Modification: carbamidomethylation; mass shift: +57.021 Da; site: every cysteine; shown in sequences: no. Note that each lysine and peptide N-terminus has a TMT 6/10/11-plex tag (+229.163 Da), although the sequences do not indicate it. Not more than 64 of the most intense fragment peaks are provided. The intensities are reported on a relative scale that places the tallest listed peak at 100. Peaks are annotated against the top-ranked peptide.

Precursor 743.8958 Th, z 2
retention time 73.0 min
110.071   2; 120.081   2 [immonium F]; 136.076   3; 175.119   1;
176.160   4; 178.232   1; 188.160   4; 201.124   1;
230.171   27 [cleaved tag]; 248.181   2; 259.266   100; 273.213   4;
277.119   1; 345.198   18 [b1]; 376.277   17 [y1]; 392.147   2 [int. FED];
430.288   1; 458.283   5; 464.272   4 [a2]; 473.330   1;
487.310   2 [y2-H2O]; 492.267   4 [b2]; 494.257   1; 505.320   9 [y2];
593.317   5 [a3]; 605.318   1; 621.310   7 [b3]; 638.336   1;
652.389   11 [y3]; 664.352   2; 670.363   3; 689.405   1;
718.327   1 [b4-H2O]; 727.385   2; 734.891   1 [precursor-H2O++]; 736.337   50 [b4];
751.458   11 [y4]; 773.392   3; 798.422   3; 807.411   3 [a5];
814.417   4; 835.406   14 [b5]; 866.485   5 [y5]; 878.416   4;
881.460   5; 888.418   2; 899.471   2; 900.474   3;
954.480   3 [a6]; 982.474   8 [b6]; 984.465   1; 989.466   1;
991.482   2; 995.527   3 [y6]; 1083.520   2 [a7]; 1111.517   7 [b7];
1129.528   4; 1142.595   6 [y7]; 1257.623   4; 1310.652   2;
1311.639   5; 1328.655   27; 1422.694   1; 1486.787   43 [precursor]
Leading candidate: DFEDVFEK (99%)
Theoretical neutral mass: 1485.7757 Da
Precursor mass error: +0.9 ppm
Bonds covered: 7 of 7
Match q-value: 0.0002
Source protein: Glutamyl-tRNA(Gln) amidotransferase subunit A (gatA, O06491)
Position in protein: 388-395
Protein's organism: Bacillus subtilis
Observed mass: 1485.777 Da
Residues whose order the peaks leave open: none

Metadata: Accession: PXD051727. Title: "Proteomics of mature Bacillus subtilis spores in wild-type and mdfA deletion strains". Sample organism: Bacillus subtilis PY79. Conditions of this sample: strain: PY79; material: mature spores; extract: high pH reversed-phase peptide fraction; fraction: 2. Proteolysis: trypsin. Instrument = Orbitrap Fusion.